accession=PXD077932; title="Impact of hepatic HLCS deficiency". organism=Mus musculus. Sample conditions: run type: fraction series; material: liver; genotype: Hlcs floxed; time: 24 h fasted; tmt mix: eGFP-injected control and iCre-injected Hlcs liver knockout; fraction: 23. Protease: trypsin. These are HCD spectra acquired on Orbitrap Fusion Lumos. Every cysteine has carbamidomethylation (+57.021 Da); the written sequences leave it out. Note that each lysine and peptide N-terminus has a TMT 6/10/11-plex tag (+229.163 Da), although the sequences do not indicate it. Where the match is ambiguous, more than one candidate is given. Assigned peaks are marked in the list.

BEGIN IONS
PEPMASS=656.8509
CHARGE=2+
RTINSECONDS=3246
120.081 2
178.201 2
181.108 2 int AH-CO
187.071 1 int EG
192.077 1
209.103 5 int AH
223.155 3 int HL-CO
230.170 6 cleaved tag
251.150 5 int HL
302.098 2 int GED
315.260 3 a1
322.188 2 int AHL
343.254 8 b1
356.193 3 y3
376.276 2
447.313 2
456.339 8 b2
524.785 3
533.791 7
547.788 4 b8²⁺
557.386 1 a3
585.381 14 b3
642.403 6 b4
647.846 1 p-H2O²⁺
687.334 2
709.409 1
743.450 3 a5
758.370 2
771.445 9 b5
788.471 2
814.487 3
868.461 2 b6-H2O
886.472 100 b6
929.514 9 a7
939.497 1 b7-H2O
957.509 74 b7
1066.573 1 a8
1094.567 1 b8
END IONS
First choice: LLEGEDAHLS
Reliability: firm, 99%
Mods: only the fixed ones
Chemical formula: C54[13C]4H94N13[15N]O20
Error: -0.1 ppm
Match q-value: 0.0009
Peptide ends: one end was not made by the enzyme
Order taken from the database: L9-S10